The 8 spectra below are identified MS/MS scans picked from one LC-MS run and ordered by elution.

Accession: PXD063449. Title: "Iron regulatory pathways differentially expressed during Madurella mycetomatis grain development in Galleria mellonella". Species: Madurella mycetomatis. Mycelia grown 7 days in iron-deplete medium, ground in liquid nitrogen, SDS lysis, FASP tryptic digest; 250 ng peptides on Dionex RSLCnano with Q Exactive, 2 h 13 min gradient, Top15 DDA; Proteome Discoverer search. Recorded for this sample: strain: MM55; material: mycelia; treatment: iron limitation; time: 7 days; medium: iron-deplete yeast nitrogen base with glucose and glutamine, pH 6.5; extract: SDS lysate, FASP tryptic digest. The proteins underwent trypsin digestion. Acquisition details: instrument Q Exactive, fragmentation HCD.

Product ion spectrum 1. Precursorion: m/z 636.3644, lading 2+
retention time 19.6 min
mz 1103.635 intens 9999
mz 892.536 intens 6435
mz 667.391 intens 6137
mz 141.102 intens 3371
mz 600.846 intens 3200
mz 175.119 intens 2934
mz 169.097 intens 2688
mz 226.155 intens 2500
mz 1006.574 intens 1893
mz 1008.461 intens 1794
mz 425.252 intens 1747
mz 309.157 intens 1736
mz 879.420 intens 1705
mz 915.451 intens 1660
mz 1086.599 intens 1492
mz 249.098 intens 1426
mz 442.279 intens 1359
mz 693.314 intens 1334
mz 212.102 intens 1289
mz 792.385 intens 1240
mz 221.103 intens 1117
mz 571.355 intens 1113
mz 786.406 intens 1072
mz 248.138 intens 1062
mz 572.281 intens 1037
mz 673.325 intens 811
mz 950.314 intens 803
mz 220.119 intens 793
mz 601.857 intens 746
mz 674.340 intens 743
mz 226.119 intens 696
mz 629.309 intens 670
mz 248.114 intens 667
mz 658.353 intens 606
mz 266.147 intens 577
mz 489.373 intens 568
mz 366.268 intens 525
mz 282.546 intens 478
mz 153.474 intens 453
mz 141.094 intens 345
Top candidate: APPNPKPQPGLR - 99%
Mass error: -0.3 ppm
Explained intensity: 69%
Protein match: Phosphoacetylglucosamine mutase (MMYC01_202343, A0A175WE09)
Protein positions: 271-282
Peak labels:
mz 1103.635 intens 9999 [y10]
mz 892.536 intens 6435 [y8]
mz 667.391 intens 6137 [y6]
mz 141.102 intens 3371 [a2]
mz 600.846 intens 3200 [y11^2]
mz 175.119 intens 2934 [y1]
mz 169.097 intens 2688 [b2]
mz 226.155 intens 2500 [PK internal]
mz 1006.574 intens 1893 [y9]
mz 1008.461 intens 1794 [unknown]
mz 425.252 intens 1747 [y4-17]
mz 309.157 intens 1736 [PPN internal]
mz 879.420 intens 1705 [unknown]
mz 915.451 intens 1660 [unknown]
mz 1086.599 intens 1492 [y10-17]
mz 249.098 intens 1426 [unknown]
mz 442.279 intens 1359 [y4]
mz 693.314 intens 1334 [unknown]
mz 212.102 intens 1289 [PN internal]
mz 792.385 intens 1240 [unknown]
mz 221.103 intens 1117 [unknown]
mz 571.355 intens 1113 [unknown]
mz 786.406 intens 1072 [unknown]
mz 248.138 intens 1062 [b3-18]
mz 572.281 intens 1037 [unknown]
mz 673.325 intens 811 [unknown]
mz 950.314 intens 803 [unknown]
mz 220.119 intens 793 [unknown]
mz 601.857 intens 746 [unknown]
mz 674.340 intens 743 [unknown]
mz 226.119 intens 696 [PQ internal]
mz 629.309 intens 670 [unknown]
mz 248.114 intens 667 [unknown]
mz 658.353 intens 606 [unknown]
mz 266.147 intens 577 [b3]
mz 489.373 intens 568 [unknown]
mz 366.268 intens 525 [unknown]
mz 282.546 intens 478 [unknown]
mz 153.474 intens 453 [unknown]
mz 141.094 intens 345 [unknown]

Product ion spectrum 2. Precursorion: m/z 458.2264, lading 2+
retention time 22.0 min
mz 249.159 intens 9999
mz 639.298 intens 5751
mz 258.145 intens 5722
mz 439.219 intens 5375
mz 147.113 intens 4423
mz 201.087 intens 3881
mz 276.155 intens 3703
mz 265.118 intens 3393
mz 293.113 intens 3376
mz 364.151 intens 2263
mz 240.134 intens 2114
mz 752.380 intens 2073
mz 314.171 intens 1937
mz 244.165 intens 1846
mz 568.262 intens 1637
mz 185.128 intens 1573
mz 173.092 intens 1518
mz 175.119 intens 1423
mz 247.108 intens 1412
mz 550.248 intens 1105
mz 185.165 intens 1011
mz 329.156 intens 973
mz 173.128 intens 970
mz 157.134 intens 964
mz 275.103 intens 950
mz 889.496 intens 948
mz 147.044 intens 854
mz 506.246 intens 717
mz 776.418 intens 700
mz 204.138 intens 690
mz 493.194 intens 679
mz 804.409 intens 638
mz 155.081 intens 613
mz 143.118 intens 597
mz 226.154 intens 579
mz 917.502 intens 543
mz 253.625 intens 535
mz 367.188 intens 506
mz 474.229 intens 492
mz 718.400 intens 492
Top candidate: YLAEYEK - 99%
Mass error: -0.3 ppm
Explained intensity: 76%
Protein match: Mannose-1-phosphate guanyltransferase (MMYC01_202728, A0A175WDH5)
Protein positions: 63-69
Peak labels:
mz 249.159 intens 9999 [a2]
mz 639.298 intens 5751 [y5]
mz 258.145 intens 5722 [y2-18]
mz 439.219 intens 5375 [y3]
mz 147.113 intens 4423 [y1]
mz 201.087 intens 3881 [AE internal]
mz 276.155 intens 3703 [y2]
mz 265.118 intens 3393 [EY-28 internal]
mz 293.113 intens 3376 [EY internal]
mz 364.151 intens 2263 [AEY internal]
mz 240.134 intens 2114 [unknown]
mz 752.380 intens 2073 [y6]
mz 314.171 intens 1937 [LAE internal]
mz 244.165 intens 1846 [unknown]
mz 568.262 intens 1637 [y4]
mz 185.128 intens 1573 [LA internal]
mz 173.092 intens 1518 [AE-28 internal]
mz 175.119 intens 1423 [unknown]
mz 247.108 intens 1412 [unknown]
mz 550.248 intens 1105 [y4-18]
mz 185.165 intens 1011 [unknown]
mz 329.156 intens 973 [unknown]
mz 173.128 intens 970 [unknown]
mz 157.134 intens 964 [LA-28 internal]
mz 275.103 intens 950 [EY-18 internal]
mz 889.496 intens 948 [unknown]
mz 147.044 intens 854 [unknown]
mz 506.246 intens 717 [unknown]
mz 776.418 intens 700 [unknown]
mz 204.138 intens 690 [unknown]
mz 493.194 intens 679 [AEYE internal]
mz 804.409 intens 638 [unknown]
mz 155.081 intens 613 [unknown]
mz 143.118 intens 597 [unknown]
mz 226.154 intens 579 [unknown]
mz 917.502 intens 543 [unknown]
mz 253.625 intens 535 [unknown]
mz 367.188 intens 506 [unknown]
mz 474.229 intens 492 [unknown]
mz 718.400 intens 492 [unknown]

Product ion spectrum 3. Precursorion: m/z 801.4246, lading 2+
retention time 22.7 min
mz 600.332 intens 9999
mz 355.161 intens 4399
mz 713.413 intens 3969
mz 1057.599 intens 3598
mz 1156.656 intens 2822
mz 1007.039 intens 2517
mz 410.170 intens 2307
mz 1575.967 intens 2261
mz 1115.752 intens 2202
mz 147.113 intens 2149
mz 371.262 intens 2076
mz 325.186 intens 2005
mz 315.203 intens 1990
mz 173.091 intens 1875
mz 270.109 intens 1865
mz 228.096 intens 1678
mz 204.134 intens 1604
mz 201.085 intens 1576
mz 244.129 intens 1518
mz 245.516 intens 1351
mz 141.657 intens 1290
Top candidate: EASSAVSEKLPAGEVK - 90%
Mass error: +2.4 ppm
Explained intensity: 59%
Protein match: NADH-cytochrome b5 reductase (MMYC01_202875, A0A175W9F5)
Protein positions: 74-89
Peak labels:
mz 600.332 intens 9999 [y6]
mz 355.161 intens 4399 [PAGE internal]
mz 713.413 intens 3969 [y7]
mz 1057.599 intens 3598 [y10]
mz 1156.656 intens 2822 [y11]
mz 1007.039 intens 2517 [unknown]
mz 410.170 intens 2307 [unknown]
mz 1575.967 intens 2261 [unknown]
mz 1115.752 intens 2202 [unknown]
mz 147.113 intens 2149 [y1]
mz 371.262 intens 2076 [unknown]
mz 325.186 intens 2005 [unknown]
mz 315.203 intens 1990 [unknown]
mz 173.091 intens 1875 [a2]
mz 270.109 intens 1865 [b3-18]
mz 228.096 intens 1678 [unknown]
mz 204.134 intens 1604 [unknown]
mz 201.085 intens 1576 [b2]
mz 244.129 intens 1518 [unknown]
mz 245.516 intens 1351 [unknown]
mz 141.657 intens 1290 [unknown]

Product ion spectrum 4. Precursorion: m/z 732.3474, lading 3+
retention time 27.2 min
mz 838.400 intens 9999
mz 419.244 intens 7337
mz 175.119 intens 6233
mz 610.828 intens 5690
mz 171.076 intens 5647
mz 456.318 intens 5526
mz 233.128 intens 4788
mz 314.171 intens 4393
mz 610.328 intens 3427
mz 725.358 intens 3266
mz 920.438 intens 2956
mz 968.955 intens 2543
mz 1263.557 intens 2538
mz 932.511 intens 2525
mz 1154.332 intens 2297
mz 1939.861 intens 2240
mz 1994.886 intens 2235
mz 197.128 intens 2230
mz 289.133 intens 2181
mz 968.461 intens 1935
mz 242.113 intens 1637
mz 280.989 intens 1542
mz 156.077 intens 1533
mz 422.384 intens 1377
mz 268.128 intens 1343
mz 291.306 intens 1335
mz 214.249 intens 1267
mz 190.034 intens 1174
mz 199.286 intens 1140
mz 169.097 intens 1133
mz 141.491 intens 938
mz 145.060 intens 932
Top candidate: STAPYPEDDMRGPHLNPAAR - 90%
Mass error: -1.0 ppm
Explained intensity: 39%
Protein match: Chitin synthase regulatory factor 4 (MMYC01_208620, A0A175VU29)
Protein positions: 561-580
Peak labels:
mz 838.400 intens 9999 [y15^2]
mz 419.244 intens 7337 [unknown]
mz 175.119 intens 6233 [y1]
mz 610.828 intens 5690 [unknown]
mz 171.076 intens 5647 [b2-18]
mz 456.318 intens 5526 [unknown]
mz 233.128 intens 4788 [unknown]
mz 314.171 intens 4393 [unknown]
mz 610.328 intens 3427 [y11^2]
mz 725.358 intens 3266 [y13^2]
mz 920.438 intens 2956 [unknown]
mz 968.955 intens 2543 [y17^2 M+1]
mz 1263.557 intens 2538 [unknown]
mz 932.511 intens 2525 [y9]
mz 1154.332 intens 2297 [unknown]
mz 1939.861 intens 2240 [unknown]
mz 1994.886 intens 2235 [unknown]
mz 197.128 intens 2230 [unknown]
mz 289.133 intens 2181 [unknown]
mz 968.461 intens 1935 [y17^2]
mz 242.113 intens 1637 [b3-18]
mz 280.989 intens 1542 [unknown]
mz 156.077 intens 1533 [unknown]
mz 422.384 intens 1377 [unknown]
mz 268.128 intens 1343 [unknown]
mz 291.306 intens 1335 [unknown]
mz 214.249 intens 1267 [unknown]
mz 190.034 intens 1174 [unknown]
mz 199.286 intens 1140 [unknown]
mz 169.097 intens 1133 [unknown]
mz 141.491 intens 938 [unknown]
mz 145.060 intens 932 [unknown]

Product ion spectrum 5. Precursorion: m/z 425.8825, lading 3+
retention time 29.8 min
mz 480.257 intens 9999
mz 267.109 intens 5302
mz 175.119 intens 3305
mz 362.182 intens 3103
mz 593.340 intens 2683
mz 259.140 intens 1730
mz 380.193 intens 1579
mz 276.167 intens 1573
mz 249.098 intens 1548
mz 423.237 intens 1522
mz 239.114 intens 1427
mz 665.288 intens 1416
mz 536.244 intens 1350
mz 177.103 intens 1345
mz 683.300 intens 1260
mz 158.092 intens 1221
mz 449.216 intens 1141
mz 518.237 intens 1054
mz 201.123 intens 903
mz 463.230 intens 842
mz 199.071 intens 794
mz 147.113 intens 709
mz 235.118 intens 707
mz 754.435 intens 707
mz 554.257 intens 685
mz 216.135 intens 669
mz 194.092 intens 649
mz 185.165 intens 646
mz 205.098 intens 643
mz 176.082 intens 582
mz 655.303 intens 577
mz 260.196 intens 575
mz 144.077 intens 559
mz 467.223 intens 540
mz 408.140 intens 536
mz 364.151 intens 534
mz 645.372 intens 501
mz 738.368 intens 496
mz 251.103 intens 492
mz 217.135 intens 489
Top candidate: HELSSELGFTR - 99%
Mass error: +0.1 ppm
Explained intensity: 81%
Protein match: Sulfate adenylyltransferase (MET3, A0A175WGJ7)
Protein positions: 438-448
Peak labels:
mz 480.257 intens 9999 [y4]
mz 267.109 intens 5302 [b2]
mz 175.119 intens 3305 [y1]
mz 362.182 intens 3103 [b3-18]
mz 593.340 intens 2683 [y5]
mz 259.140 intens 1730 [y2-17]
mz 380.193 intens 1579 [b3]
mz 276.167 intens 1573 [y2]
mz 249.098 intens 1548 [b2-18]
mz 423.237 intens 1522 [y3]
mz 239.114 intens 1427 [a2]
mz 665.288 intens 1416 [b6-18]
mz 536.244 intens 1350 [b5-18]
mz 177.103 intens 1345 [GF-28 internal]
mz 683.300 intens 1260 [b6]
mz 158.092 intens 1221 [y1-17]
mz 449.216 intens 1141 [b4-18]
mz 518.237 intens 1054 [unknown]
mz 201.123 intens 903 [LS internal]
mz 463.230 intens 842 [y4-17]
mz 199.071 intens 794 [unknown]
mz 147.113 intens 709 [unknown]
mz 235.118 intens 707 [unknown]
mz 754.435 intens 707 [unknown]
mz 554.257 intens 685 [b5]
mz 216.135 intens 669 [unknown]
mz 194.092 intens 649 [unknown]
mz 185.165 intens 646 [unknown]
mz 205.098 intens 643 [GF internal]
mz 176.082 intens 582 [unknown]
mz 655.303 intens 577 [a6]
mz 260.196 intens 575 [unknown]
mz 144.077 intens 559 [unknown]
mz 467.223 intens 540 [b4]
mz 408.140 intens 536 [unknown]
mz 364.151 intens 534 [unknown]
mz 645.372 intens 501 [unknown]
mz 738.368 intens 496 [unknown]
mz 251.103 intens 492 [unknown]
mz 217.135 intens 489 [unknown]

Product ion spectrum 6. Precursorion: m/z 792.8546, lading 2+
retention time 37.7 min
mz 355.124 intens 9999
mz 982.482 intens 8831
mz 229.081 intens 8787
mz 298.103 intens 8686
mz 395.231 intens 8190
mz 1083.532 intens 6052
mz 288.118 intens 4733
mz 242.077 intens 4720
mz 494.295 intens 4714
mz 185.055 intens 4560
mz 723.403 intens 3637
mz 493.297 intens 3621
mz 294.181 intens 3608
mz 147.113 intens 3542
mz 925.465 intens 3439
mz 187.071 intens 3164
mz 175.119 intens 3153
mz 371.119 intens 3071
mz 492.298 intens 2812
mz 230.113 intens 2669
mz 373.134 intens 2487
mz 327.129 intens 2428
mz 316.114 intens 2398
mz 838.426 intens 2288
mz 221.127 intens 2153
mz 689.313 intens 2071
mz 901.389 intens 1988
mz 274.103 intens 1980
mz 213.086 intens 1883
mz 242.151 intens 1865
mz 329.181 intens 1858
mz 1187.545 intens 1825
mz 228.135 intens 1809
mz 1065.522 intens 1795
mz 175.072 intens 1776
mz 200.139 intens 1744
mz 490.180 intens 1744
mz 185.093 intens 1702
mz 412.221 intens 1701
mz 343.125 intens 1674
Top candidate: [Acetyl]-ADSGETGSDTQVTFK - 99%
Mass error: -0.3 ppm
Explained intensity: 68%
Protein match: Deubiquitination-protection protein dph1 (MMYC01_204149, A0A175W9L1)
Protein positions: 2-16
Peak labels:
mz 355.124 intens 9999 [b4-18]
mz 982.482 intens 8831 [y9]
mz 229.081 intens 8787 [b2]
mz 298.103 intens 8686 [b3-18]
mz 395.231 intens 8190 [y3]
mz 1083.532 intens 6052 [y10]
mz 288.118 intens 4733 [a3]
mz 242.077 intens 4720 [unknown]
mz 494.295 intens 4714 [y4]
mz 185.055 intens 4560 [unknown]
mz 723.403 intens 3637 [y6]
mz 493.297 intens 3621 [unknown]
mz 294.181 intens 3608 [y2]
mz 147.113 intens 3542 [y1]
mz 925.465 intens 3439 [y8]
mz 187.071 intens 3164 [GE internal]
mz 175.119 intens 3153 [unknown]
mz 371.119 intens 3071 [unknown]
mz 492.298 intens 2812 [unknown]
mz 230.113 intens 2669 [TQ internal]
mz 373.134 intens 2487 [b4]
mz 327.129 intens 2428 [unknown]
mz 316.114 intens 2398 [b3]
mz 838.426 intens 2288 [y7]
mz 221.127 intens 2153 [unknown]
mz 689.313 intens 2071 [unknown]
mz 901.389 intens 1988 [unknown]
mz 274.103 intens 1980 [SGE internal]
mz 213.086 intens 1883 [unknown]
mz 242.151 intens 1865 [unknown]
mz 329.181 intens 1858 [TQV internal]
mz 1187.545 intens 1825 [unknown]
mz 228.135 intens 1809 [QV internal]
mz 1065.522 intens 1795 [y10-18]
mz 175.072 intens 1776 [unknown]
mz 200.139 intens 1744 [QV-28 internal]
mz 490.180 intens 1744 [unknown]
mz 185.093 intens 1702 [unknown]
mz 412.221 intens 1701 [unknown]
mz 343.125 intens 1674 [unknown]

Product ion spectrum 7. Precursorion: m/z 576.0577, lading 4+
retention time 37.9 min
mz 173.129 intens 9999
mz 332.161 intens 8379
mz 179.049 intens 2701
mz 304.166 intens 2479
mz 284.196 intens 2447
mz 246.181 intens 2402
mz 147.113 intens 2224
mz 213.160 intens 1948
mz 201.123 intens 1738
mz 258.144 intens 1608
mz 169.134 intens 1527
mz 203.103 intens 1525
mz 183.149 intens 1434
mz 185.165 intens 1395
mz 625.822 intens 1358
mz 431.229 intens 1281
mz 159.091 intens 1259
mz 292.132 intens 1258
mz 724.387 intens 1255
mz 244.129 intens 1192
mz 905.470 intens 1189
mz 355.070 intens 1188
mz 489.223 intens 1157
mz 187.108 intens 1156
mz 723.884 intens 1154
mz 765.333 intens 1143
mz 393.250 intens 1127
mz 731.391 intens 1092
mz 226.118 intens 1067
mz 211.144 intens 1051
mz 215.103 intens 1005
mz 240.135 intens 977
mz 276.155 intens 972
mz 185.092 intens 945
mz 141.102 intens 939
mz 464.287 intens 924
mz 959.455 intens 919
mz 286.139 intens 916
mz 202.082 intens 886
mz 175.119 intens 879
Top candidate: SINSDKPLPVGPEHVENVLEK - 90%
Mass error: +0.2 ppm
Explained intensity: 32%
Protein match: Large ribosomal subunit protein uL15/eL18 domain-containing protein (MMYC01_201247, A0A175WHZ3)
Protein positions: 209-229
Peak labels:
mz 173.129 intens 9999 [a2]
mz 332.161 intens 8379 [unknown]
mz 179.049 intens 2701 [unknown]
mz 304.166 intens 2479 [unknown]
mz 284.196 intens 2447 [unknown]
mz 246.181 intens 2402 [unknown]
mz 147.113 intens 2224 [y1]
mz 213.160 intens 1948 [unknown]
mz 201.123 intens 1738 [b2]
mz 258.144 intens 1608 [y2-18]
mz 169.134 intens 1527 [unknown]
mz 203.103 intens 1525 [unknown]
mz 183.149 intens 1434 [unknown]
mz 185.165 intens 1395 [unknown]
mz 625.822 intens 1358 [y11^2]
mz 431.229 intens 1281 [unknown]
mz 159.091 intens 1259 [unknown]
mz 292.132 intens 1258 [unknown]
mz 724.387 intens 1255 [y13^2 M+1]
mz 244.129 intens 1192 [unknown]
mz 905.470 intens 1189 [unknown]
mz 355.070 intens 1188 [unknown]
mz 489.223 intens 1157 [unknown]
mz 187.108 intens 1156 [unknown]
mz 723.884 intens 1154 [y13^2]
mz 765.333 intens 1143 [unknown]
mz 393.250 intens 1127 [unknown]
mz 731.391 intens 1092 [y6]
mz 226.118 intens 1067 [unknown]
mz 211.144 intens 1051 [unknown]
mz 215.103 intens 1005 [unknown]
mz 240.135 intens 977 [unknown]
mz 276.155 intens 972 [y2]
mz 185.092 intens 945 [unknown]
mz 141.102 intens 939 [unknown]
mz 464.287 intens 924 [PLPVG internal]
mz 959.455 intens 919 [unknown]
mz 286.139 intens 916 [unknown]
mz 202.082 intens 886 [unknown]
mz 175.119 intens 879 [unknown]

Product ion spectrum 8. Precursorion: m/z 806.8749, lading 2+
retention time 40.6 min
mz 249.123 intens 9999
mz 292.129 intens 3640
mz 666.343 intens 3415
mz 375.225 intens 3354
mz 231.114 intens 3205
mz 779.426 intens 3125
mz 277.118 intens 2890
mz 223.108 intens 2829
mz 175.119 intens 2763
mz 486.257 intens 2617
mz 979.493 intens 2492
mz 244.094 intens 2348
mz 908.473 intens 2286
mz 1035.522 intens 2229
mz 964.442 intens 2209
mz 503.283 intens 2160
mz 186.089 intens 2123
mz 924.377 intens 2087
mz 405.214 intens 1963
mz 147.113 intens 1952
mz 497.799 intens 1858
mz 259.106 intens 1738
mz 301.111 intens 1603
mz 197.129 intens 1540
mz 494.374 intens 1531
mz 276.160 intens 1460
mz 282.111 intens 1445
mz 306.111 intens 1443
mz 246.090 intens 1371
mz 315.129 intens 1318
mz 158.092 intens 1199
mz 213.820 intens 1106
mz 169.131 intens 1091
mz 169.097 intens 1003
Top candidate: EFAGDNAELYQVEK - 99%
Mass error: -4.0 ppm
Explained intensity: 65%
Protein match: Exportin-1 (MMYC01_208241, A0A175VSW0)
Protein positions: 1021-1034
Peak labels:
mz 249.123 intens 9999 [a2]
mz 292.129 intens 3640 [YQ internal]
mz 666.343 intens 3415 [y5]
mz 375.225 intens 3354 [y3]
mz 231.114 intens 3205 [unknown]
mz 779.426 intens 3125 [y6]
mz 277.118 intens 2890 [b2]
mz 223.108 intens 2829 [unknown]
mz 175.119 intens 2763 [unknown]
mz 486.257 intens 2617 [y4-17]
mz 979.493 intens 2492 [y8]
mz 244.094 intens 2348 [AGD internal]
mz 908.473 intens 2286 [y7]
mz 1035.522 intens 2229 [unknown]
mz 964.442 intens 2209 [unknown]
mz 503.283 intens 2160 [y4]
mz 186.089 intens 2123 [NA internal]
mz 924.377 intens 2087 [unknown]
mz 405.214 intens 1963 [LYQ internal]
mz 147.113 intens 1952 [y1]
mz 497.799 intens 1858 [unknown]
mz 259.106 intens 1738 [b2-18]
mz 301.111 intens 1603 [DNA internal]
mz 197.129 intens 1540 [unknown]
mz 494.374 intens 1531 [unknown]
mz 276.160 intens 1460 [y2]
mz 282.111 intens 1445 [unknown]
mz 306.111 intens 1443 [unknown]
mz 246.090 intens 1371 [unknown]
mz 315.129 intens 1318 [NAE internal]
mz 158.092 intens 1199 [NA-28 internal]
mz 213.820 intens 1106 [unknown]
mz 169.131 intens 1091 [unknown]
mz 169.097 intens 1003 [unknown]